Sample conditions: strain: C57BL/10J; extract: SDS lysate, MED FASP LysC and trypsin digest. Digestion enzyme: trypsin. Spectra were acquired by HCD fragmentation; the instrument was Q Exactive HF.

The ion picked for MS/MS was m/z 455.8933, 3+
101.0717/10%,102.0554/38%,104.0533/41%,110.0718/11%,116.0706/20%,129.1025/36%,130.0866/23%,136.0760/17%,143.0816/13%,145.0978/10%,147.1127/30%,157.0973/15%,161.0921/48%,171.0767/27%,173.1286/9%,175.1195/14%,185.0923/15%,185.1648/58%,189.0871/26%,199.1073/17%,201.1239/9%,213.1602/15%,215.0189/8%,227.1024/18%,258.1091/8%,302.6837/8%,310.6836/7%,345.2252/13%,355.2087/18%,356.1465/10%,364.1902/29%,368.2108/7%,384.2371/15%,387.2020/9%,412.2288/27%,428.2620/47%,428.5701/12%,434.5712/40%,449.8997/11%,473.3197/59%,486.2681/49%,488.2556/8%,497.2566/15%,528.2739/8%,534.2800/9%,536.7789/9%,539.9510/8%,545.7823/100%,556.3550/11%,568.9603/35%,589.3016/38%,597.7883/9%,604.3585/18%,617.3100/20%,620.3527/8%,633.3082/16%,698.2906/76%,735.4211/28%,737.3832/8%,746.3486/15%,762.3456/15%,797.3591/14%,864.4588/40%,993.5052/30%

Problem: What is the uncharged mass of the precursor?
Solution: 1364.658 Da. Working: subtract the proton mass 1.00728 from the m/z, then multiply by 3.

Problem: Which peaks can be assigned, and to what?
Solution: y1 (147.1127), y6 (735.4211), y6^2 (368.2108), y7 (864.4588), y8 (993.5052), y8^2 (497.2566), y9^2 (545.7823), y9^3 (364.1902), y10^2 (589.3016), b2 (189.0871), y1-18 (129.1025), y1-17 (130.0866), y2-17^2 (116.0706), y8-18^2 (488.2556), y9-18^2 (536.7789), b2-18 (171.0767), b3-18 (258.1091), a2 (161.0921), internal PEE (356.1465), internal ESIR (486.2681), immonium E (102.0554), immonium M (104.0533)

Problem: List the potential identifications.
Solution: TSSPEESIRMTK
Assignment confidence: 99%